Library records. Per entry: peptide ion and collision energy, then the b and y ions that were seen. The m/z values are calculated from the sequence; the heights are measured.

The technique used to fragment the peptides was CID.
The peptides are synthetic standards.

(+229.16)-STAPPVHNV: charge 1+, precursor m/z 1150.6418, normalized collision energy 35
369.1881, 3.0% [y_3];
418.2499, 2.0% [b_2];
489.2870, 17.0% [b_3];
565.3093, 3.0% [y_5];
586.3398, 4.0% [b_4];
662.3621, 100.0% [y_6];
733.3992, 7.0% [y_7];
782.4610, 29.0% [b_6];
834.4468, 4.0% [y_8];
919.5199, 37.0% [b_7];
1033.5629, 25.0% [b_8]

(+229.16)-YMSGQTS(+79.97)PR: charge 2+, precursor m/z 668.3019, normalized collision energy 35
272.1717, 100.0% [y_2];
393.2336, 20.0% [b_1];
439.1701, 2.0% [y_3];
472.1888, 1.0% [y_8^2+];
524.2740, 11.0% [b_2];
540.2178, 8.0% [y_4];
725.2978, 3.0% [y_6];
796.3861, 11.0% [b_5];
812.3298, 5.0% [y_7];
897.4338, 3.0% [b_6];
943.3703, 4.0% [y_8];
1064.4321, 3.0% [b_7];
1161.4849, 3.0% [b_8]

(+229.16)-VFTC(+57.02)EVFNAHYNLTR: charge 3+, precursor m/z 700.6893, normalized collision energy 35
276.1666, 5.0% [y_2];
329.2386, 10.0% [b_1];
389.2507, 8.0% [y_3];
402.2116, 38.0% [y_6^2+];
437.7301, 9.0% [y_7^2+];
476.3070, 12.0% [b_2];
494.7516, 9.0% [y_8^2+];
503.2936, 36.0% [y_4];
568.2858, 30.0% [y_9^2+];
577.3547, 22.0% [b_3];
617.8200, 40.0% [y_10^2+];
666.3569, 100.0% [y_5];
682.3413, 22.0% [y_11^2+];
717.8555, 18.0% [b_10^2+];
737.3854, 22.0% [b_4];
762.3566, 4.0% [y_12^2+];
799.3871, 23.0% [b_11^2+];
803.4158, 78.0% [y_6];
812.8805, 4.0% [y_13^2+];
856.4086, 21.0% [b_12^2+];
866.4280, 88.0% [b_5];
874.4530, 39.0% [y_7];
886.4147, 14.0% [y_14^2+];
912.9507, 11.0% [b_13^2+];
963.4745, 15.0% [b_14^2+];
965.4964, 72.0% [b_6];
988.4959, 48.0% [y_8];
1112.5648, 16.0% [b_7];
1135.5643, 28.0% [y_9];
1226.6077, 13.0% [b_8];
1234.6327, 3.0% [y_10];
1297.6448, 18.0% [b_9]

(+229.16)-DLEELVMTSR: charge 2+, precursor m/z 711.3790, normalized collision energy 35
262.1510, 4.0% [y_2];
345.1971, 62.0% [b_1];
363.1987, 6.0% [y_3];
458.2812, 22.0% [b_2];
494.2391, 16.0% [y_4];
539.2841, 2.0% [y_9^2+];
587.3238, 61.0% [b_3];
593.3076, 17.0% [y_5];
706.3916, 8.0% [y_6];
716.3664, 49.0% [b_4];
829.4504, 95.0% [b_5];
835.4342, 48.0% [y_7];
928.5189, 100.0% [b_6];
964.4768, 35.0% [y_8];
1059.5593, 38.0% [b_7];
1077.5609, 63.0% [y_9];
1160.6071, 8.0% [b_8];
1247.6390, 10.0% [b_9]

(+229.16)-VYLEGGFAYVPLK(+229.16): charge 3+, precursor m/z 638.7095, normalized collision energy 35
293.7099, 13.0% [y_3^2+];
343.2441, 3.0% [y_4^2+];
376.2757, 6.0% [y_1];
424.7758, 1.0% [y_5^2+];
489.3598, 4.0% [y_2];
533.8286, 23.0% [y_7^2+];
586.4125, 100.0% [y_3];
590.8500, 1.0% [y_9^2+];
605.3860, 2.0% [b_3];
685.4810, 6.0% [y_4];
848.5443, 5.0% [y_5];
995.5400, 2.0% [b_7];
1066.6498, 12.0% [y_7];
1229.6404, 5.0% [b_9];
1328.7089, 4.0% [b_10]

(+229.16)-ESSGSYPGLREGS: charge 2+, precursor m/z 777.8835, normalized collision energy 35
309.6639, 3.0% [y_6^2+];
358.1903, 1.0% [y_7^2+];
359.2128, 31.0% [b_1];
446.2448, 15.0% [b_2];
448.2150, 14.0% [y_4];
483.2380, 2.0% [y_9^2+];
511.7487, 5.0% [y_10^2+];
533.2769, 19.0% [b_3];
555.2647, 4.0% [y_11^2+];
561.2991, 9.0% [y_5];
590.2983, 14.0% [b_4];
598.7808, 9.0% [y_12^2+];
618.3206, 23.0% [y_6];
632.3302, 64.0% [b_10^2+];
677.3303, 50.0% [b_5];
696.8515, 62.0% [b_11^2+];
715.3734, 69.0% [y_7];
725.3622, 65.0% [b_12^2+];
840.3937, 100.0% [b_6];
878.4366, 23.0% [y_8];
965.4687, 10.0% [y_9];
994.4679, 16.0% [b_8];
1022.4902, 15.0% [y_10];
1107.5520, 22.0% [b_9];
1109.5222, 23.0% [y_11];
1196.5542, 47.0% [y_12];
1263.6531, 1.0% [b_10]

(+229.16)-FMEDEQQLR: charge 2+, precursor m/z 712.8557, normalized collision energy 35
288.2030, 2.0% [y_2];
377.2386, 15.0% [b_1];
416.2616, 3.0% [y_3];
508.2791, 12.0% [b_2];
524.7401, 1.0% [y_8^2+];
544.3202, 30.0% [y_4];
637.3217, 21.0% [b_3];
673.3628, 92.0% [y_5];
752.3486, 100.0% [b_4];
788.3897, 17.0% [y_6];
881.3912, 32.0% [b_5];
917.4323, 14.0% [y_7];
1009.4498, 14.0% [b_6];
1048.4728, 28.0% [y_8];
1137.5084, 18.0% [b_7];
1250.5924, 16.0% [b_8]

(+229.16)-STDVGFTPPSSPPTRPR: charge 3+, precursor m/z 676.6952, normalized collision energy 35
272.1717, 7.0% [y_2];
313.6903, 2.0% [y_5^2+];
317.2022, 3.0% [b_1];
362.2166, 19.0% [y_6^2+];
405.7327, 7.0% [y_7^2+];
418.2499, 3.0% [b_2];
428.2728, 1.0% [y_3];
449.2487, 3.0% [y_8^2+];
497.7751, 10.0% [y_9^2+];
529.3205, 3.0% [y_4];
533.2769, 88.0% [b_3];
546.3015, 100.0% [y_10^2+];
596.8253, 12.0% [y_11^2+];
626.3733, 11.0% [y_5];
632.3453, 16.0% [b_4];
689.3668, 28.0% [b_5];
698.8702, 3.0% [y_13^2+];
723.4260, 25.0% [y_6];
748.4044, 84.0% [y_14^2+];
805.9179, 3.0% [y_15^2+];
810.4581, 7.0% [y_7];
836.4351, 34.0% [b_6];
856.4418, 6.0% [y_16^2+];
878.9570, 18.0% [b_15^2+];
897.4901, 5.0% [y_8];
927.4834, 7.0% [b_16^2+];
937.4828, 97.0% [b_7];
994.5428, 18.0% [y_9];
1091.5956, 13.0% [y_10];
1218.6204, 1.0% [b_10];
1305.6525, 3.0% [b_11]

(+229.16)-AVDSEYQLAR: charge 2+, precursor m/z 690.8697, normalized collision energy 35
301.2073, 16.0% [b_1];
359.2401, 5.0% [y_3];
400.2757, 12.0% [b_2];
433.7220, 1.0% [y_7^2+];
487.2987, 3.0% [y_4];
515.3027, 100.0% [b_3];
602.3347, 7.0% [b_4];
650.3621, 36.0% [y_5];
731.3773, 47.0% [b_5];
779.4046, 3.0% [y_6];
866.4366, 97.0% [y_7];
894.4406, 10.0% [b_6];
981.4636, 17.0% [y_8];
1022.4992, 18.0% [b_7];
1080.5320, 16.0% [y_9];
1135.5833, 11.0% [b_8];
1206.6204, 18.0% [b_9]

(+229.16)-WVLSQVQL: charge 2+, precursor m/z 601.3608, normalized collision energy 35
260.1605, 35.6% [y_2];
359.2289, 11.9% [y_3];
416.2495, 5.1% [b_1];
487.2875, 5.1% [y_4];
515.3179, 13.6% [b_2];
574.3195, 20.3% [y_5];
628.4020, 40.7% [b_3];
687.4036, 6.8% [y_6];
715.4340, 13.6% [b_4];
786.4720, 3.4% [y_7];
843.4926, 84.8% [b_5];
942.5610, 100.0% [b_6];
1070.6196, 3.4% [b_7]

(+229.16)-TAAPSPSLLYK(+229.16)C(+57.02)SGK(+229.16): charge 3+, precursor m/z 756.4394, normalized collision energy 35
331.2179, 8.0% [b_1];
376.2757, 7.0% [y_1];
402.2550, 16.0% [b_2];
433.2972, 4.0% [y_2];
473.2921, 28.0% [b_3];
519.3125, 4.0% [y_5^2+];
520.3292, 9.0% [y_3];
570.3448, 2.0% [b_4];
600.8442, 11.0% [y_6^2+];
657.3769, 17.0% [b_5];
680.3599, 15.0% [y_4];
713.9282, 9.0% [y_8^2+];
794.4792, 17.0% [b_11^2+];
805.9706, 24.0% [y_10^2+];
841.4617, 5.0% [b_7];
849.4866, 7.0% [y_11^2+];
874.4945, 7.0% [b_12^2+];
898.0131, 100.0% [y_12^2+];
918.0105, 4.0% [b_13^2+];
933.5316, 22.0% [y_13^2+];
946.5212, 4.0% [b_14^2+];
954.5458, 5.0% [b_8];
969.0502, 26.0% [y_14^2+];
1037.6178, 12.0% [y_5];
1067.6299, 4.0% [b_9];
1200.6812, 6.0% [y_6];
1230.6931, 2.0% [b_10];
1313.7651, 3.0% [y_7];
1610.9340, 1.0% [y_10]

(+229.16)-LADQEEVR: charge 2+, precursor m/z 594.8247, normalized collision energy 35
175.1190, 9.0% [y_1];
274.1874, 49.0% [y_2];
343.2543, 10.0% [b_1];
388.1827, 1.0% [y_6^2+];
403.2299, 14.0% [y_3];
414.2914, 8.0% [b_2];
529.3184, 100.0% [b_3];
532.2725, 5.0% [y_4];
657.3769, 13.0% [b_4];
660.3311, 70.0% [y_5];
775.3581, 9.0% [y_6];
786.4195, 27.0% [b_5];
846.3952, 17.0% [y_7];
915.4621, 90.0% [b_6];
1014.5305, 23.0% [b_7]

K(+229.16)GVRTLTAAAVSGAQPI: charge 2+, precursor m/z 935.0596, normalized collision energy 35
528.8400, 1.0% [b_8^2+];
564.3585, 3.0% [b_9^2+];
599.8771, 6.0% [b_10^2+];
649.4113, 11.0% [b_11^2+];
692.9273, 7.0% [b_12^2+];
721.4380, 4.0% [b_13^2+];
742.4094, 1.0% [y_8];
756.4307, 12.0% [y_16^2+];
813.4465, 1.0% [y_9];
820.9859, 100.0% [b_15^2+];
869.5123, 5.0% [b_16^2+];
884.4836, 4.0% [y_10];
1056.6727, 2.0% [b_8];
1127.7098, 2.0% [b_9];
1198.7469, 3.0% [b_10];
1199.6631, 1.0% [y_13];
1297.8153, 5.0% [b_11];
1384.8474, 1.0% [b_12];
1512.9059, 3.0% [b_14];
1640.9645, 4.0% [b_15]

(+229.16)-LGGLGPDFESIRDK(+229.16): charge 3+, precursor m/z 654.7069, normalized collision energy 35
343.2543, 4.0% [b_1];
376.2757, 14.0% [y_1];
380.7476, 2.0% [y_4^2+];
400.2757, 2.0% [b_2];
424.2636, 22.0% [y_5^2+];
457.2972, 4.0% [b_3];
488.7849, 2.0% [y_6^2+];
491.3027, 8.0% [y_2];
562.3191, 100.0% [y_7^2+];
570.3813, 9.0% [b_4];
619.8326, 2.0% [y_8^2+];
627.4027, 7.0% [b_5];
668.3589, 2.0% [y_9^2+];
696.8697, 9.0% [y_10^2+];
724.4555, 1.0% [b_6];
736.4089, 6.0% [b_12^2+];
753.4117, 2.0% [y_11^2+];
781.9224, 5.0% [y_12^2+];
793.9224, 14.0% [b_13^2+];
810.4332, 29.0% [y_13^2+];
839.4824, 47.0% [b_7];
847.5199, 1.0% [y_5];
986.5508, 2.0% [b_8];
1115.5934, 7.0% [b_9];
1123.6309, 2.0% [y_7]